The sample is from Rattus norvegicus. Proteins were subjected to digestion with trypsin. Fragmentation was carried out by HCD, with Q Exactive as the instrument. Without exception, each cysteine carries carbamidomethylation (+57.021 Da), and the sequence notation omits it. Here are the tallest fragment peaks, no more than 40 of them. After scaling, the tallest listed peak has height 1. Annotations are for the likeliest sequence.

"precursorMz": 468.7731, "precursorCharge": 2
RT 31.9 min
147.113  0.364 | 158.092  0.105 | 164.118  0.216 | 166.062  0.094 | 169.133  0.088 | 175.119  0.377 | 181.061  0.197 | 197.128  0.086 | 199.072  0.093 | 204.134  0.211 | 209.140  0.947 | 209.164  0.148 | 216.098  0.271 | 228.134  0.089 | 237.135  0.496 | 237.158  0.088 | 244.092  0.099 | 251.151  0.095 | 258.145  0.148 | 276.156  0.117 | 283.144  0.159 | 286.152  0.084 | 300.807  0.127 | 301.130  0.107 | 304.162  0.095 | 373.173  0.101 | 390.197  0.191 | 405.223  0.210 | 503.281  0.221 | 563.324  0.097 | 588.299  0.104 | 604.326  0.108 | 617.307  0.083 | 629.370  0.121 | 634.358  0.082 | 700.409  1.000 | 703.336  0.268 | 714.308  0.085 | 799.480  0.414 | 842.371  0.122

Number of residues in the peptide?
The peptide has 8 residues.

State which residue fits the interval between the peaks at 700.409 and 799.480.
The gap is 99.071, which matches valine (V), residue mass 99.068.

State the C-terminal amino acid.
Arginine, i.e. R.

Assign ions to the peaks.
y1 +R 175.119; y5 629.370; y6 +A 700.409; y7 +V 799.480; b2 +HV 237.135; b6 634.358; y1-NH3 158.092; y2-NH3 286.152; a2 209.140; int(NI) 228.134

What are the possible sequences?
HVANIVQR
Est. probability: 99%
Alternative assignments: -

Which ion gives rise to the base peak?
The identity of the m/z 700.409 peak is y6: the last 6 residues (ANIVQR), charge 1+.

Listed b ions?
b2 and b6.